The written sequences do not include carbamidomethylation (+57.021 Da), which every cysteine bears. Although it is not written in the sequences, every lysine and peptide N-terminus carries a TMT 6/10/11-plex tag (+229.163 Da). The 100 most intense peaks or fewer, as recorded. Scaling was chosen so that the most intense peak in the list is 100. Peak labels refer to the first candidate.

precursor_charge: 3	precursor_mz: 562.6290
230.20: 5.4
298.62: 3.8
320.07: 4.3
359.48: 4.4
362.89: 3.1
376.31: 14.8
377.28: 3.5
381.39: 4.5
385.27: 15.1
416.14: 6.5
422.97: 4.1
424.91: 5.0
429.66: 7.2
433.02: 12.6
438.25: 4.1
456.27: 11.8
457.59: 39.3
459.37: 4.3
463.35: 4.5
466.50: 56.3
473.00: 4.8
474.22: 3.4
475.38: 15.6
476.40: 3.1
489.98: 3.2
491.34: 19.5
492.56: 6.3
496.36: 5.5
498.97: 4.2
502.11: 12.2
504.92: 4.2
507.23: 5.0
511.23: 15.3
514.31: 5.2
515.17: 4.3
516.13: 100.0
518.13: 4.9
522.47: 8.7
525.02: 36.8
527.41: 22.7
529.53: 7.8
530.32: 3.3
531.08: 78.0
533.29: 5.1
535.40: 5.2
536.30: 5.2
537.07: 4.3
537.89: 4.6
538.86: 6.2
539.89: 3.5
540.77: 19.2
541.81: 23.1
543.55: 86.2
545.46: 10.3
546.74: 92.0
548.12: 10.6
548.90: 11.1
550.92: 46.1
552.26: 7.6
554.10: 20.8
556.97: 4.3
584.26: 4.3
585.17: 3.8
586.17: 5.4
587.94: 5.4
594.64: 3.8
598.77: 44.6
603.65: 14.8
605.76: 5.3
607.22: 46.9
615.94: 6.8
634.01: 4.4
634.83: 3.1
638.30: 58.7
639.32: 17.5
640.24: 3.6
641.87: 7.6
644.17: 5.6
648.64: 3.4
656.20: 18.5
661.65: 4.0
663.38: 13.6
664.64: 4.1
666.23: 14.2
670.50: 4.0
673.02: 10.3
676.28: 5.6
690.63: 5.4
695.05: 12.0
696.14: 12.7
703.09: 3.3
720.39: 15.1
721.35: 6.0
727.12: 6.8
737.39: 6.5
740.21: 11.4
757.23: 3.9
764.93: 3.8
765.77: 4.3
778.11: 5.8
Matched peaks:
376.31,y1
491.34,y2
638.30,y3
737.39,y4
438.25,b2
475.38,b6 2+
525.02,b7 2+
598.77,b8 2+
656.20,b9 2+
720.39,y4-NH3
466.50,b6-H2O 2+
377.28,y1 iso1
639.32,y3 iso1
721.35,y4-NH3 iso1
Match: HACYSTVFDK
Certainty: firm
PTMs: only the fixed ones | Chemical formula: C70[13C]8H118N16[15N]2O21S | Calculated monoisotopic mass: 1684.8649 Da | Precursor error: +0.2 ppm | Cleavages seen: 5 of 9 | Species: Bos taurus | Specificity: one end was not made by the enzyme | Order taken from the database: H1-A2, C3-T6

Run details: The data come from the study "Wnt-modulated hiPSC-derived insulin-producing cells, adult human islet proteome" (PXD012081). Material from Homo sapiens was analysed. Recorded for this sample: run type: fraction series; material: hiPSC-derived pancreatic endocrine cells and adult pancreatic islets (mixed in TMT pool); extract: basic pH reversed-phase peptide fraction. Proteolysis: trypsin. How were the spectra acquired? On Orbitrap Fusion, using CID. Expect fragment mass errors of up to 0.5 m/z.